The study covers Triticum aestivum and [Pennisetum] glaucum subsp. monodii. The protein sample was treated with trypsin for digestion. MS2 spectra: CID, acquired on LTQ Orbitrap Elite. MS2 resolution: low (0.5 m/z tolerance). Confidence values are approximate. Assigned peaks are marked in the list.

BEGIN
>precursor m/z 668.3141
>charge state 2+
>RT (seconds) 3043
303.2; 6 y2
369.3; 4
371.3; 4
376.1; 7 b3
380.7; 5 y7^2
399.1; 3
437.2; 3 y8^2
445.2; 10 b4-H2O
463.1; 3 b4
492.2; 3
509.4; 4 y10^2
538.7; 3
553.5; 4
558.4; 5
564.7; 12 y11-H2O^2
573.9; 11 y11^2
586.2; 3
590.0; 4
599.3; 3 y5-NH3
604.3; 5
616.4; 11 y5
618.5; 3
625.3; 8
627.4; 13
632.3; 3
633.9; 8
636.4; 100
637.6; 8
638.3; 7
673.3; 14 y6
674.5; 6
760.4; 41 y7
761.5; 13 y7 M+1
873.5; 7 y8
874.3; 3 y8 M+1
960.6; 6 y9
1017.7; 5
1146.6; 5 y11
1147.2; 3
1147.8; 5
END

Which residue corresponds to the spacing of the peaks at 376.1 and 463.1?
The residue matching the gap of 87.0 is serine (S), residue mass 87.0.

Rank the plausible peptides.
{"(ac)-M(ox)EGSISGPSEKR": "99%"}

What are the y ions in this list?
y2, y5, y6, y7, y8, y9, y10 and y11.

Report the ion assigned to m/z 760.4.
m/z: 760.4 | Ion: y7 | Description: the last 7 residues (SGPSEKR), charge 1+

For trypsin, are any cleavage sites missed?
Missed sites: 1, after K11.

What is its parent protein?
Uncharacterized protein (LOC123181990, A0A3B5Y701, Triticum aestivum), residues 1 to 12 (shared; other genes: 2).